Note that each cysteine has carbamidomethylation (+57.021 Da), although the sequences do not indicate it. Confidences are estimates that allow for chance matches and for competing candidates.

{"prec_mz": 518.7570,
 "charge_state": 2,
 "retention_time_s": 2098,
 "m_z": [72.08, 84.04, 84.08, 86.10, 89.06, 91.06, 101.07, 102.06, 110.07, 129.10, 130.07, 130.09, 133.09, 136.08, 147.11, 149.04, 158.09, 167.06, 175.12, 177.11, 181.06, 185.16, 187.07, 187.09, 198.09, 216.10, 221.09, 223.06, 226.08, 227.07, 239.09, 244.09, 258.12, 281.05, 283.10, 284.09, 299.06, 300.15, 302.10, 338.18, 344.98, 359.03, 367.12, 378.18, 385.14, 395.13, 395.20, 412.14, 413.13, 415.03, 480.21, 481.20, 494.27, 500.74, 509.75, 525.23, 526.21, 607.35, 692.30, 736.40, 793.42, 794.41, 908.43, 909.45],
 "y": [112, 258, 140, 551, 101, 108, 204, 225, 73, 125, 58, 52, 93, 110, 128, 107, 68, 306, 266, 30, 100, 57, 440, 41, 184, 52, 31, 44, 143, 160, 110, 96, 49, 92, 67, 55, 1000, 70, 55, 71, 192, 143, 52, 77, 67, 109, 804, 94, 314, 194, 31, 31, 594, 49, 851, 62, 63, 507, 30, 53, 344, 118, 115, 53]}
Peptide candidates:
1. QDGELVGYR - 0.99
PTMs: none; Chemical formula: C44H69N13O16; Mass error: +0.9 ppm; Explained intensity: 61%; Bonds covered: 6 of 8; Precursor neutral mass: 1035.499 Da; Residues whose order the peaks leave open: Q1-D2, G3-E4
Peak annotations: 72.08 imm. V | 84.04 imm. E-H2O | 86.10 imm. L/I | 101.07 a1 | 102.06 imm. E | 136.08 imm. Y | 158.09 y1-NH3 | 175.12 y1 | 187.07 internal GE | 216.10 a2 | 226.08 b2-H2O | 227.07 b2-NH3 | 244.09 b2 | 283.10 b3-H2O | 284.09 b3-NH3 | 300.15 internal GEL | 302.10 internal DGE | 338.18 y2 | 378.18 y3-NH3 | 395.20 y3 | 412.14 b4-H2O | 413.13 b4-NH3 | 494.27 y4 | 509.75 p-H2O²⁺ | 525.23 b5-H2O | 526.21 b5-NH3 | 607.35 y5 | 793.42 y7

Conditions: Organism of origin: Mus musculus. Recorded for this sample: medium: heavy lysine (13C6-lysine) diet. Digestion protease: trypsin. Instrument used: Q Exactive. Fragmentation used: HCD.